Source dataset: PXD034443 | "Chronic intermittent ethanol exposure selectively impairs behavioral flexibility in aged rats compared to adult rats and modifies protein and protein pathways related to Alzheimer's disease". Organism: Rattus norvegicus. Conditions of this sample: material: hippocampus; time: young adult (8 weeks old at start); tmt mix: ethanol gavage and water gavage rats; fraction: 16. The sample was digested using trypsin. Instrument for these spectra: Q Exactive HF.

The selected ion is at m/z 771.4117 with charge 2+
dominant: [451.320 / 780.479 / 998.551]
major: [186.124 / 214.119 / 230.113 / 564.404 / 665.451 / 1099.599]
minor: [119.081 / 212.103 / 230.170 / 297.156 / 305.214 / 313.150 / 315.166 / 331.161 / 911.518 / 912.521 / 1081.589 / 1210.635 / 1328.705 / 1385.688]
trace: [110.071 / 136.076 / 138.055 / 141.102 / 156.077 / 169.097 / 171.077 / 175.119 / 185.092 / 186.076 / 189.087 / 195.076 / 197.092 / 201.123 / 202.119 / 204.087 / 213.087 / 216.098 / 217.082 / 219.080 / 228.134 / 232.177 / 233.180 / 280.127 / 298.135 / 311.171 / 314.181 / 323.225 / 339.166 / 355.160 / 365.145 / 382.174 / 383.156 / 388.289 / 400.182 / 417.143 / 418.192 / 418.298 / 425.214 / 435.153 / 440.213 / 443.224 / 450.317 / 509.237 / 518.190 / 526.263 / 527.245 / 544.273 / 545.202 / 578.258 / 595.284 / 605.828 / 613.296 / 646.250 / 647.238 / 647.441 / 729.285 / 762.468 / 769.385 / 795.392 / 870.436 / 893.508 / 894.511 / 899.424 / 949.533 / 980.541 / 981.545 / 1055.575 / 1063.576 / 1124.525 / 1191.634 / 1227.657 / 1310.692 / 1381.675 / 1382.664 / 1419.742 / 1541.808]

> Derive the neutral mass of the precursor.
1540.809 Da, calculated as (m/z − 1.00728) × 2.

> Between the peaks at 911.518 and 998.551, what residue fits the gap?
gap=87.033; residue=serine (S); residue mass=87.032

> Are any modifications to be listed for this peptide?
Affirmative: a TMTpro tag on K11.

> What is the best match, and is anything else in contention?
NVTQTSMDTLK[TMTpro] (very high, 99%)

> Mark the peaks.
451.320 -> y1+ +K[TMTpro], 564.404 -> y2+ +L, 665.451 -> y3+ +T, 780.479 -> y4+ +D, 911.518 -> y5+ +M, 998.551 -> y6+ +S, 1099.599 -> y7+ +T, 1227.657 -> y8+ +Q, 1328.705 -> y9+ +T, 214.119 -> b2+ +NV, 315.166 -> b3+ +T, 443.224 -> b4+ +Q, 544.273 -> b5+ +T, 647.441 -> y3-H2O+, 762.468 -> y4-H2O+, 893.508 -> y5-H2O+, 980.541 -> y6-H2O+, 1081.589 -> y7-H2O+, 1210.635 -> y8-NH3+, 1310.692 -> y9-H2O+, 197.092 -> b2-NH3+, 297.156 -> b3-H2O+, 425.214 -> b4-H2O+, 526.263 -> b5-H2O+, 527.245 -> b5-NH3+, 613.296 -> b6-H2O+, 186.124 -> a2+, 1541.808 -> precursor+, 171.077 -> internal-TS-H2O, 189.087 -> internal-TS, 201.123 -> internal-VT, 202.119 -> internal-TQ-CO, 212.103 -> internal-TQ-H2O, 217.082 -> internal-DT, 219.080 -> internal-SM, 230.113 -> internal-TQ, 313.150 -> internal-TQT-H2O, 331.161 -> internal-TQT, 418.192 -> internal-TQTS, 435.153 -> internal-TSMD, 305.214 -> whole tag, 894.511 -> y5-H2O+ isotope, 912.521 -> y5+ isotope, 981.545 -> y6-H2O+ isotope

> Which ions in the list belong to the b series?
b2, b3, b4 and b5.

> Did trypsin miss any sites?
It has none.

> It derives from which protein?
Rab3 GTPase-activating protein non-catalytic subunit (Rab3gap2, Q5U1Z0), residues 609 to 619; it is shared, with other genes numbering 1.